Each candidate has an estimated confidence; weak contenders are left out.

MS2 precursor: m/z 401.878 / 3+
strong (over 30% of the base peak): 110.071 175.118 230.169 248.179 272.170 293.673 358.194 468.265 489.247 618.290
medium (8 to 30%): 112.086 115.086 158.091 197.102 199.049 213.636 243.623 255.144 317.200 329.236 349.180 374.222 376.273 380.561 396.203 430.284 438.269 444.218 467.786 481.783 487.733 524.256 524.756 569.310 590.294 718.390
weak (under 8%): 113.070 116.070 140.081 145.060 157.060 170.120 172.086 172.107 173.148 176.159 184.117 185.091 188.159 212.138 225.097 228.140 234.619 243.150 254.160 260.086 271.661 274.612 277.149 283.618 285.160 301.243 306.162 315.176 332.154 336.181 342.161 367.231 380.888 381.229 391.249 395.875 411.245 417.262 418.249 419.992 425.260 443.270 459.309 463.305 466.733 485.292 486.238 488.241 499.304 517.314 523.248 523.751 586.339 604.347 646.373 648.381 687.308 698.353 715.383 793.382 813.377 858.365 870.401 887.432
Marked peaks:
imm(R-NH3): 112.086
y1-NH3: 158.091
y1: 175.118
whole tag: 230.169
y4++: 243.150
y2-H2O: 254.160
y2-NH3: 255.144
y2: 272.170
y5-NH3++: 285.160
y5++: 293.673
internal TGR: 315.176
b1: 317.200
y6++: 358.194
b2: 374.222
precursor-H2O+++: 395.875
precursor-NH3+++: 396.203
y3-NH3: 411.245
y8++: 444.218
b7++: 466.733
y4-NH3: 468.265
y4: 485.292
b3: 489.247
y5-NH3: 569.310
y5: 586.339
a4: 590.294
b4: 618.290
y6-NH3: 698.353
y6: 715.383
y7-NH3: 813.377
y8-NH3: 870.401
y8: 887.432
Leading candidate: (tmt)-SGDETGRPR
Conf.: 99%
Modifications: a TMT 6/10/11-plex tag on the N-terminus
Formula: C45[13C]4H83N16[15N]O18
Share of listed intensity explained: 50%
Bond coverage: 7 of 8
Neutral mass: 1202.612 Da

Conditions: Digested with trypsin. Note that fragmentation was by HCD.